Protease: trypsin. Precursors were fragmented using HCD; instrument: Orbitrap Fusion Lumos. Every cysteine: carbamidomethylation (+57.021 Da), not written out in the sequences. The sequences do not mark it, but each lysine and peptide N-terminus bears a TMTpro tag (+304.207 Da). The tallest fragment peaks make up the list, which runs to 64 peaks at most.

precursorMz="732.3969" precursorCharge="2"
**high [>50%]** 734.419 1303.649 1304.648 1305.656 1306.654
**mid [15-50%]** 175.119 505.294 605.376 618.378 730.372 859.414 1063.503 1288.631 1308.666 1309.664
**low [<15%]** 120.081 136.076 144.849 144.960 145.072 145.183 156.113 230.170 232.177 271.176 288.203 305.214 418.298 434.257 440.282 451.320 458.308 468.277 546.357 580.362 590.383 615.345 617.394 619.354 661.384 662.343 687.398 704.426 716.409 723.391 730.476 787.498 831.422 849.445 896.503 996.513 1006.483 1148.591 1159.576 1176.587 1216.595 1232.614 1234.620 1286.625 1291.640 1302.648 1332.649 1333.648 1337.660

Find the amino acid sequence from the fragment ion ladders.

The 2+ precursor at m/z 732.3969 corresponds to a neutral mass of 1462.779 Da.

y ladder, starting at 19.018 for water plus a proton, read from the C-terminus:
y1 175.119: +156.101 = R
y2 288.203: +113.084 = L/I
y4 458.308: +170.105 = a gap (could be A + V, or G + L/I, in either order)
y5 605.376: +147.068 = F
y6 734.419: +129.043 = E
y7 849.445: +115.026 = D
y8 996.513: +147.068 = F
Gap between the last y ion and the whole peptide (MH+): 467.27 = Y with the terminal +304.21

b series, N-terminal end first, starting from the mass of a proton (1.007):
b1 468.277: +467.270 = Y with the terminal +304.21
b2 615.345: +147.068 = F
b3 730.372: +115.027 = D
b4 859.414: +129.042 = E
b5 1006.483: +147.069 = F
b6 1063.503: +57.020 = G
b7 1176.587: +113.084 = L/I
End of the b ladder to MH+ - H2O: 269.19 = a gap (could be L/I + R, in either order)

For the matched peptide, YFDEFGIIR, the calculated mass is 1462.778 Da. These steps cannot tell L from I.

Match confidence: confident, 99%
Ions assigned: imm F (120.08) | imm Y (136.08) | y(1) (175.12) | y(2)-NH3 (271.18) | y(2) (288.20) | tag ion (305.21) | a(1) (440.28) | y(4) (458.31) | b(1) (468.28) | y(5) (605.38) | b(2) (615.35) | y(6)-H2O (716.41) | prec-H2O^2 (723.39) | b(3) (730.37) | y(6) (734.42) | a(4) (831.42) | y(7) (849.45) | b(4) (859.41) | y(8) (996.51) | b(5) (1006.48) | b(6) (1063.50) | a(7) (1148.59) | b(7) (1176.59)